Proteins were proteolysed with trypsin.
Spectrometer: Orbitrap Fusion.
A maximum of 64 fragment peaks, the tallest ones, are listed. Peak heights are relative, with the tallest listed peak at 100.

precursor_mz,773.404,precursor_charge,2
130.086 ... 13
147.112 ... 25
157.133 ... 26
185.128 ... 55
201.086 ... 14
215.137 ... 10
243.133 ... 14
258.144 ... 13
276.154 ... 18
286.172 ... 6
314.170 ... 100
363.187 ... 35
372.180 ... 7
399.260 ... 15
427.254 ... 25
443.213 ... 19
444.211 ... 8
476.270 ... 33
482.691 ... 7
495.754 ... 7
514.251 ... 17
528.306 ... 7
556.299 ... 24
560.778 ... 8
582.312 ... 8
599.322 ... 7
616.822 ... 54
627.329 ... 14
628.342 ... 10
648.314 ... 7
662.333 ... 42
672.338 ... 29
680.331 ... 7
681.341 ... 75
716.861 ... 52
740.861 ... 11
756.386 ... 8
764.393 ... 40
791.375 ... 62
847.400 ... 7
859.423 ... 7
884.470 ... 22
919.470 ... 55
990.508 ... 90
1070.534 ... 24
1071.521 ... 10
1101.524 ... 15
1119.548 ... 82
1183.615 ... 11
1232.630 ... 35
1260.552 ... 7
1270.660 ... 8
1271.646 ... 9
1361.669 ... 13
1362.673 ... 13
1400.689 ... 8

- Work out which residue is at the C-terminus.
  Lysine (K)

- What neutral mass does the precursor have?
  A neutral mass of 1544.793 Da follows from (m/z − 1.00728) × 2.

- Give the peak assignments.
  147.112 = y1, 276.154 = y2, 363.187 = y3, 476.270 = y4, 662.333 = y6, 791.375 = y7, 919.470 = y8, 990.508 = y9, 495.754 = y9++, 1119.548 = y10, 1232.630 = y11, 616.822 = y11++, 1361.669 = y12, 681.341 = y12++, 716.861 = y13++, 185.128 = b2, 314.170 = b3, 427.254 = b4, 556.299 = b5, 627.329 = b6, 884.470 = b8, 1070.534 = b10, 1183.615 = b11, 1270.660 = b12, 130.086 = y1-NH3, 258.144 = y2-H2O, 672.338 = y12-H2O++, 157.133 = a2, 286.172 = a3, 399.260 = a4, 764.393 = parent-H2O++, 201.086 = int(AE), 215.137 = int(EL-CO), 243.133 = int(EL), 443.213 = int(AELE), 444.211 = int(KEGE), 1362.673 = y12 isotope

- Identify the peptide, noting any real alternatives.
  {"LAELEAKEGELSEK": "99%"}